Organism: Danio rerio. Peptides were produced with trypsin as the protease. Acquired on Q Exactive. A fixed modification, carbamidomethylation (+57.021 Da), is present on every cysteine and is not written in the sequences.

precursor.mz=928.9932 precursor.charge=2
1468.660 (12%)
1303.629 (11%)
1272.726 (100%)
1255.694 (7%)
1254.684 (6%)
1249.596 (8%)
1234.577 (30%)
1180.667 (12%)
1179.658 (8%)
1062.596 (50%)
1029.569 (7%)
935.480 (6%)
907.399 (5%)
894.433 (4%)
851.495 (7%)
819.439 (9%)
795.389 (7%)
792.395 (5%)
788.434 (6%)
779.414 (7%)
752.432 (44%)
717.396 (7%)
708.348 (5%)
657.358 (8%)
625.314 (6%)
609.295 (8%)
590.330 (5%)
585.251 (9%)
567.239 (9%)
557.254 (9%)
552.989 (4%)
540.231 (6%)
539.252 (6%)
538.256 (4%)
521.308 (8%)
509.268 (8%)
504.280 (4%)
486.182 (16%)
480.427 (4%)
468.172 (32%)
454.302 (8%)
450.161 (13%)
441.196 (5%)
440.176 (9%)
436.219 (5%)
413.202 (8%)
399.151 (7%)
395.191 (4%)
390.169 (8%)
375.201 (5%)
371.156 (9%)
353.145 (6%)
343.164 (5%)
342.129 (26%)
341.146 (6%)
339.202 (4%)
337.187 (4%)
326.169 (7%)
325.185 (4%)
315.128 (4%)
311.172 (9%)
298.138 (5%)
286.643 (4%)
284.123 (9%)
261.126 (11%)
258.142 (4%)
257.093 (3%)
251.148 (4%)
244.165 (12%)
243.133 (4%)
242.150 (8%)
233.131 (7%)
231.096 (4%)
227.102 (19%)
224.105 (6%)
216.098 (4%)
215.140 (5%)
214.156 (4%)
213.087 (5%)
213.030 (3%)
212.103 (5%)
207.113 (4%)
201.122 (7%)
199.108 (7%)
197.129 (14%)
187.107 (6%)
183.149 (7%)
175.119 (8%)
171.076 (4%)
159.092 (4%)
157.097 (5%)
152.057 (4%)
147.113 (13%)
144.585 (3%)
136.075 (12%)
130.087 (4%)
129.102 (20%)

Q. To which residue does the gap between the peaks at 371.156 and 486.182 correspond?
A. Delta = 115.026; match: aspartate (D) (residue mass 115.027).

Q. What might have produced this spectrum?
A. SGPEDVPLPNVPSNPLPK (prob. 99%)

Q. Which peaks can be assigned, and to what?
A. 129.10 -> y1-H2O | 130.09 -> y1-NH3 | 147.11 -> y1 | 224.11 -> b3-H2O | 244.17 -> y2 | 284.12 -> int. GPE | 311.17 -> int. PNV | 325.19 -> int. LPN | 342.13 -> int. PED | 343.16 -> a4 | 353.15 -> b4-H2O | 371.16 -> b4 | 399.15 -> int. GPED | 441.20 -> int. PEDV | 454.30 -> y4 | 468.17 -> b5-H2O | 486.18 -> b5 | 509.27 -> int. PSNPL | 521.31 -> int. PLPNV | 557.25 -> a6 | 567.24 -> b6-H2O | 585.25 -> b6 | 609.30 -> int. PNVPSN | 752.43 -> y7 | 795.39 -> b8 | 851.50 -> y8 | 1062.60 -> y10 | 1255.69 -> y12-NH3 | 1272.73 -> y12

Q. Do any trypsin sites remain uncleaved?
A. No, none.